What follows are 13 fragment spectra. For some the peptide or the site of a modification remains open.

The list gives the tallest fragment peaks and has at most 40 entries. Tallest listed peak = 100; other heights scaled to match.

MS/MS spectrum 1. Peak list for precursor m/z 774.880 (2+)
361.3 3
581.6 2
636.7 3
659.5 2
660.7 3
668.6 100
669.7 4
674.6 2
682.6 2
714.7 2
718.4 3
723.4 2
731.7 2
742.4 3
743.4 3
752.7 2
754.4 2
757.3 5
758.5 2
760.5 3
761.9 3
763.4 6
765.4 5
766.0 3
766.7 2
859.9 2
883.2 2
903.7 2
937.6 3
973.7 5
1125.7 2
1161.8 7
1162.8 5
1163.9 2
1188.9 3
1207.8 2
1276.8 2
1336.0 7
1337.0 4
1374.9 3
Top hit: no reliable match

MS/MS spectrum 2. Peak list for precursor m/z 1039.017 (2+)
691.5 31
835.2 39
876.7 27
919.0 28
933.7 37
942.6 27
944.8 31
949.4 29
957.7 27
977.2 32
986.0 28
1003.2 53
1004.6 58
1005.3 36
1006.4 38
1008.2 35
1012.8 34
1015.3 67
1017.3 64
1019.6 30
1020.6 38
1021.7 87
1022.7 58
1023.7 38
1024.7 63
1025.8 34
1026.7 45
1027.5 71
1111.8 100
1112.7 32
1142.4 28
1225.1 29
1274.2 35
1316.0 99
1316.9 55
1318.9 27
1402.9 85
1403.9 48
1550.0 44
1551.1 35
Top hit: LTDVVFSPDGQNIATASADR
Confidence in the match: likely, 70%
Next best: nothing close
Marked peaks: y7 at 691.5; y9 at 919.0; y13 at 1316.0; y14 at 1402.9; y15 at 1550.0; b9-17 at 957.7; y13 13C at 1316.9; y14 13C at 1403.9; y15 13C at 1551.1

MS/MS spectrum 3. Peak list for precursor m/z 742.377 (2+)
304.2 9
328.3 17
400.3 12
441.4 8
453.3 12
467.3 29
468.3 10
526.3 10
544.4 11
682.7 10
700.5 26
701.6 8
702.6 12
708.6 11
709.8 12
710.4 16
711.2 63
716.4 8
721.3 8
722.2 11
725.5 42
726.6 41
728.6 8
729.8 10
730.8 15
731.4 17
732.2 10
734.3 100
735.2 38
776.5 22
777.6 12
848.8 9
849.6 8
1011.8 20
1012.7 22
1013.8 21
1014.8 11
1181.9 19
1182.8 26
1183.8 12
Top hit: DAIGRLASTEHGEK
Confidence in the match: toss-up, 40%
Next best: nothing close
Marked peaks: y6 at 700.5; y4-17 at 453.3; p-17(2+) at 734.3; y6 13C at 701.6

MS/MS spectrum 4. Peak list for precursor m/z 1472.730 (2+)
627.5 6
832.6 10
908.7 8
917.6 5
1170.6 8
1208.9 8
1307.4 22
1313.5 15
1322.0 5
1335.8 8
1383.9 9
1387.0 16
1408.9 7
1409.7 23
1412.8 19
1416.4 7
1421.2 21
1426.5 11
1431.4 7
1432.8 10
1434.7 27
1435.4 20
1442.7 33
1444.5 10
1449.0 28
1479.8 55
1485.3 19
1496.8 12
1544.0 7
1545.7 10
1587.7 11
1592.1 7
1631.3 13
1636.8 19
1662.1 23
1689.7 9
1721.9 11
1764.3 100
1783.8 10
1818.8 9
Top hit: unidentified

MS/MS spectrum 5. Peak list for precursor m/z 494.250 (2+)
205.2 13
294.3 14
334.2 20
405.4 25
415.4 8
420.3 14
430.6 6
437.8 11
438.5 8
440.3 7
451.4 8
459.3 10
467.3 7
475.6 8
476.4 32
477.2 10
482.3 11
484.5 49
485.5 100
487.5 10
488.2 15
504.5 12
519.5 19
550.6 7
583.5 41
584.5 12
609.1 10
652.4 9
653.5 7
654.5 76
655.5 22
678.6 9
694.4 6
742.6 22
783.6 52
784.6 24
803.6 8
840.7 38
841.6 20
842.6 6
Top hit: [Gln->pyro-Glu]-QMLEVASAR
Confidence in the match: long shot, 30%
Next best: FGLEEAHGK - long shot, 5%
The evidence is split between these peptides.
Marked peaks (top candidate): b7 at 742.6; b4-18 at 467.3; p-18(2+) at 485.5

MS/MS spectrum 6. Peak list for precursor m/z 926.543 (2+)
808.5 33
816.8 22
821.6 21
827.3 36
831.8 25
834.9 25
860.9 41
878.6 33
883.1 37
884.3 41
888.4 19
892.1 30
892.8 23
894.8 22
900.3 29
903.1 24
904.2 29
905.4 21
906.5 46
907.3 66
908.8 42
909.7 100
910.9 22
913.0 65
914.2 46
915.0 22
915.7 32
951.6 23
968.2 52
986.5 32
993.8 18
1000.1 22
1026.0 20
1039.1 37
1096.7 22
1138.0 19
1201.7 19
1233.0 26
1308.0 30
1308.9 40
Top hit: no confident match

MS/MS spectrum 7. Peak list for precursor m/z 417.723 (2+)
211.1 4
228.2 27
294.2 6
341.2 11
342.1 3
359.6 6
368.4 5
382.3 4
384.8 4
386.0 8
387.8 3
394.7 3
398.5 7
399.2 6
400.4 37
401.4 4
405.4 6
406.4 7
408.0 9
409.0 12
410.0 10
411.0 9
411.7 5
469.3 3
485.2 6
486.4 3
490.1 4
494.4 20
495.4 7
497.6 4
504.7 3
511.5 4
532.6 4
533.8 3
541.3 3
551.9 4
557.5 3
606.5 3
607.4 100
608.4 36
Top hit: not identified

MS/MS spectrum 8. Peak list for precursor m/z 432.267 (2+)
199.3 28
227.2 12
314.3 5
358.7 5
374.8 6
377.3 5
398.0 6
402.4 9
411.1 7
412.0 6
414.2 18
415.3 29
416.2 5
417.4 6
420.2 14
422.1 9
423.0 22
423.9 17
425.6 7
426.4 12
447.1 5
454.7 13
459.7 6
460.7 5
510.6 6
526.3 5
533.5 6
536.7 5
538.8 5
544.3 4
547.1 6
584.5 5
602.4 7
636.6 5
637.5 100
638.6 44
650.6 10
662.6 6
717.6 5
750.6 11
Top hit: LLVDYIK
Confidence in the match: likely, 75%
Next best: nothing close
Marked peaks: y5 at 637.5; y6 at 750.6; b2 at 227.2; b6 at 717.6; a2 at 199.3; y5 13C at 638.6

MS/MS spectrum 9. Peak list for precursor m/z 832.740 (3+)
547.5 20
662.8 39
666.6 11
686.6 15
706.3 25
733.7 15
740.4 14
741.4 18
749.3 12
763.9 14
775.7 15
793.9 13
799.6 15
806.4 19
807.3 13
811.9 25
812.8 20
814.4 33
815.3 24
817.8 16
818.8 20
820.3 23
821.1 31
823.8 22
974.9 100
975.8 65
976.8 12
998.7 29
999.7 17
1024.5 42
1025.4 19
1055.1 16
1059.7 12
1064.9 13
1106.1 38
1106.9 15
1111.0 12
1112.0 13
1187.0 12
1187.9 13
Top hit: unassigned

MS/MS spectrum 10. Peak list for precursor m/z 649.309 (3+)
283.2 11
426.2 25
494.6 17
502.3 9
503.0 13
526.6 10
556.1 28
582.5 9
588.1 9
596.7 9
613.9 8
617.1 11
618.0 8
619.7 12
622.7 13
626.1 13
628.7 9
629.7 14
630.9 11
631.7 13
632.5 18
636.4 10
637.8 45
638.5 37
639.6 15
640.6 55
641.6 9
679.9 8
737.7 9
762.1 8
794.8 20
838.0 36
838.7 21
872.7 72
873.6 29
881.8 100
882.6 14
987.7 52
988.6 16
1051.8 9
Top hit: unassigned

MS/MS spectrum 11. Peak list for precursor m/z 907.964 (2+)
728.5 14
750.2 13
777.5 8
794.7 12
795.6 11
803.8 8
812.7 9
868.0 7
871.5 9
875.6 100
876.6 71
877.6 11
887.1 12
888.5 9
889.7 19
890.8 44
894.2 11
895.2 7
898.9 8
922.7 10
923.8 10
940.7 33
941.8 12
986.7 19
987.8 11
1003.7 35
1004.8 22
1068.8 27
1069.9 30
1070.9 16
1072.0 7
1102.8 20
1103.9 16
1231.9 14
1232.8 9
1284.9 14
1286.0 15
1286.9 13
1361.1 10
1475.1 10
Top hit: GLGLNEEVQPSLESNTK
Confidence in the match: very likely, 90%
Next best: nothing close
Marked peaks: y8 at 875.6; y9 at 1003.7; y10 at 1102.8; y11 at 1231.9; b8 at 812.7; b9 at 940.7; y9-17 at 986.7; b9-18 at 922.7; y14(2+) or b8-18 at 794.7; p-18(2+) at 898.9; y8 13C at 876.6; b9 13C at 941.8; y9-17 13C at 987.8; y9 13C at 1004.8; y10 13C at 1103.9; y11 13C at 1232.8

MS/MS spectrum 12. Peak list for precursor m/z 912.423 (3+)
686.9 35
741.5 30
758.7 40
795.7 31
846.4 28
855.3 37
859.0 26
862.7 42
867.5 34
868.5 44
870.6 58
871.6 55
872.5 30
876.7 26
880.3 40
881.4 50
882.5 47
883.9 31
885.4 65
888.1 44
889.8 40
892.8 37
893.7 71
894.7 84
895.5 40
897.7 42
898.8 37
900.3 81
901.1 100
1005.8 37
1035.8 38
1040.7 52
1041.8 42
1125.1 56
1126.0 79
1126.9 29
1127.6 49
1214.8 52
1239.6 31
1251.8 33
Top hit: no confident match

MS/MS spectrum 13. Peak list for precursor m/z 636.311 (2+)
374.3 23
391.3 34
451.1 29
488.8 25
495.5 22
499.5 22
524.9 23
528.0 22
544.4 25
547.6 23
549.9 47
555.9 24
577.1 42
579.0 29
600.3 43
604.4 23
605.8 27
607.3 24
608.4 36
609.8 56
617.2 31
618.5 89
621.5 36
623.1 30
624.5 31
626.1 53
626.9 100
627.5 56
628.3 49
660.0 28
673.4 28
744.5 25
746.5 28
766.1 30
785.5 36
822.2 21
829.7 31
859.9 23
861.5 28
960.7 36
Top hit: no confident match

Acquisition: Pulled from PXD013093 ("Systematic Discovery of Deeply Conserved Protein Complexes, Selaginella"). The sample was sourced from Selaginella moellendorffii. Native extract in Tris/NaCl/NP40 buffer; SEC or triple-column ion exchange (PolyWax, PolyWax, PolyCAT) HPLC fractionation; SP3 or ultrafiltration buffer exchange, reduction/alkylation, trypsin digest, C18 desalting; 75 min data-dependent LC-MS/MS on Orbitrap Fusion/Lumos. Protease: trypsin. For these measurements the instrument was Orbitrap Fusion Lumos. Fragment tolerance: 0.5 m/z.